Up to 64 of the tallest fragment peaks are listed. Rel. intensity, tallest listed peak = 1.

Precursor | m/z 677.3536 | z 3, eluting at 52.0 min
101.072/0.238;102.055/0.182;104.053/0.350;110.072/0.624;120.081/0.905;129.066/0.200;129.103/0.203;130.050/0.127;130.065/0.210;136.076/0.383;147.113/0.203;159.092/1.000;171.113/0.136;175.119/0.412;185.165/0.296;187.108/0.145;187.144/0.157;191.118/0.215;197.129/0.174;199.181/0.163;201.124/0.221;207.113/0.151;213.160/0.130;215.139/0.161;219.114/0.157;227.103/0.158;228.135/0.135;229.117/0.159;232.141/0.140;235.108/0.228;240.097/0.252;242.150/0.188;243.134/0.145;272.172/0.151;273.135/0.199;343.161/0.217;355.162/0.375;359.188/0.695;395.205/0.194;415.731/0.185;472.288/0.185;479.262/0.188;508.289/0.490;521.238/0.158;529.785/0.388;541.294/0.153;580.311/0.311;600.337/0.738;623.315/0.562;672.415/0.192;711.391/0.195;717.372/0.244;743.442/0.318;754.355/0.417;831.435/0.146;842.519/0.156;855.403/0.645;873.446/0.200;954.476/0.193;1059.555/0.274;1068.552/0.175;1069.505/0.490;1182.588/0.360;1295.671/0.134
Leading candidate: QQLEVHLLDVTMDLYGR, probability 99%
PTMs: none
Calculated monoisotopic mass: 2029.0303 Da
Mass error: +4.3 ppm
Explained intensity: 52%
Backbone bonds with an ion: 11 of 16
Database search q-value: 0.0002
Labelled peaks: a1 = 101.072 | imm E = 102.055 | imm M = 104.053 | imm H = 110.072 | imm Y = 136.076 | y1 = 175.119 | int. VT = 201.124 | int. LE-28 = 215.139 | int. EV = 229.117 | y2 = 232.141 | b2-17 = 240.097 | int. QL = 242.150 | int. LE = 243.134 | b6-18^2+ = 359.188 | y3 = 395.205 | b7-18^2+ = 415.731 | int. LEVH = 479.262 | y4 = 508.289 | b9-18^2+ = 529.785 | b5-18 = 580.311 | y5 = 623.315 | b6-18 = 717.372 | y6 = 754.355 | b7-17 = 831.435 | y7 = 855.403 | y8 = 954.476 | b9-17 = 1059.555 | y9 = 1069.505 | y10 = 1182.588 | y11 = 1295.671

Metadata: Digestion was done with trypsin. Which instrument? Q Exactive.